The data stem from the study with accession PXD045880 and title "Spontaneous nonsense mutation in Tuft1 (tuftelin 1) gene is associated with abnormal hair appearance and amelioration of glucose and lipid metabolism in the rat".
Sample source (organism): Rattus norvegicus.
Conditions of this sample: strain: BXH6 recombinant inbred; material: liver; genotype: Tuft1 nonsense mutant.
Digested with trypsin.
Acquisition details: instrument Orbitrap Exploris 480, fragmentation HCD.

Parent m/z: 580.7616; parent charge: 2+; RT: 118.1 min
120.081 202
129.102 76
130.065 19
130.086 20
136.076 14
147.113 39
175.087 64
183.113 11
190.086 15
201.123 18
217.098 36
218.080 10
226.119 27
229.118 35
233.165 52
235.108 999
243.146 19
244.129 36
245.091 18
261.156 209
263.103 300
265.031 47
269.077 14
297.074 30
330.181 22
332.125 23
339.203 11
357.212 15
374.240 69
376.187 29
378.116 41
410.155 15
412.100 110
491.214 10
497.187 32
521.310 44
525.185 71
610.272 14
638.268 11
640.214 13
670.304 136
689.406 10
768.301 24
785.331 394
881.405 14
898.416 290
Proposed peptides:
- DFIDC[Methylthio]FLNK (99%)
Molecular formula: C52H77N11O15S2
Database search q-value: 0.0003
Protein: Cytochrome P450 2C11 (Cyp2c11, P08683)
Precursor neutral mass: 1159.509 Da
Labelled peaks: 120.081 -> imm(F), 129.102 -> y1-H2O, 130.086 -> y1-NH3, 147.113 -> y1, 201.123 -> internal ID-CO, 229.118 -> internal ID, 235.108 -> a2, 243.146 -> y2-H2O, 244.129 -> y2-NH3, 245.091 -> b2-H2O, 261.156 -> y2, 263.103 -> b2, 265.031 -> internal DC[Methylthio], 269.077 -> internal C[Methylthio]F-CO, 297.074 -> internal C[Methylthio]F, 357.212 -> y3-NH3, 374.240 -> y3, 376.187 -> b3, 378.116 -> internal IDC[Methylthio], 410.155 -> internal C[Methylthio]FL, 412.100 -> internal DC[Methylthio]F, 491.214 -> b4, 521.310 -> y4, 525.185 -> internal FIDC[Methylthio], 640.214 -> b5, 670.304 -> y5, 768.301 -> y6-NH3, 785.331 -> y6, 898.416 -> y7